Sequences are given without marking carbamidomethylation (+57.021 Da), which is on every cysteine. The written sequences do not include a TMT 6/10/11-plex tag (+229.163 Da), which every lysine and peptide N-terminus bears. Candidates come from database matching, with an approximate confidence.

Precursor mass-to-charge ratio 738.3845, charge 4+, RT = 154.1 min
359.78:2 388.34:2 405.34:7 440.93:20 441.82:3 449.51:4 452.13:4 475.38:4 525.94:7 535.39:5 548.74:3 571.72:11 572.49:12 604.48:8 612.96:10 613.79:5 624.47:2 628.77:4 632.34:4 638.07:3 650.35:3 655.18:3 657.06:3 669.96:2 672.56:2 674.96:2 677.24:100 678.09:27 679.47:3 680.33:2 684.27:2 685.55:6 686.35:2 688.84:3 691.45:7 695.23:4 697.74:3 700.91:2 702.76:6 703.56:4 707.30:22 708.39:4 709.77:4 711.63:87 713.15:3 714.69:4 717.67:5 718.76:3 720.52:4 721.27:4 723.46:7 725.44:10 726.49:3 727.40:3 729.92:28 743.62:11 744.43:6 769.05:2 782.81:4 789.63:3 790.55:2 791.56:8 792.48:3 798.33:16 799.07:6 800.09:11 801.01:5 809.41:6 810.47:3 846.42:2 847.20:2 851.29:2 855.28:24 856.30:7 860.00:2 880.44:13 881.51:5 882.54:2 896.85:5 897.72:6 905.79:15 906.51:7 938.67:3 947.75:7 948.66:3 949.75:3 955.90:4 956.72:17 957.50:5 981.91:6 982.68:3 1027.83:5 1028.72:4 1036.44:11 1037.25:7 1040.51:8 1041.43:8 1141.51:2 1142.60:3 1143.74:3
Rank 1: GTFCNACTTNELPLPSSIKPER
Certainty: confident
PTMs: only the fixed ones | Backbone bonds with an ion: 9 of 21 | Precursor neutral mass: 2949.509 Da
Peak assignments: [(388.34, "b2"), (440.93, "b6^2+"), (535.39, "b3"), (571.72, "y8^2+ or b8^2+"), (677.24, "b4-18 or y10^2+"), (743.62, "b11^2+"), (798.33, "y12^2+"), (800.09, "b12^2+"), (809.41, "b5"), (810.47, "b5 M+1"), (855.28, "y13^2+ or y20^3+"), (880.44, "b6"), (881.51, "b6 M+1"), (905.79, "y14^2+"), (1036.44, "y16^2+"), (1141.51, "b8"), (1142.60, "y8"), (1143.74, "y8 M+1")]

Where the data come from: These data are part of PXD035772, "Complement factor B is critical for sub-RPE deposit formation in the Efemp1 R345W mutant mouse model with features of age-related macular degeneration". The sample was obtained from Mus musculus. Whole eyes minus lens; reduction, alkylation, ethanol-chloroform precipitation, trypsin digestion, TMT11 labelling, pooled, high-pH reversed-phase fractionation into 12 fractions, SPS-MS3 on Orbitrap Fusion Lumos. The digestion used trypsin. Precursors were fragmented using CID; instrument: Orbitrap Fusion Lumos. Low-resolution MS/MS; allow 0.5 m/z on fragment masses.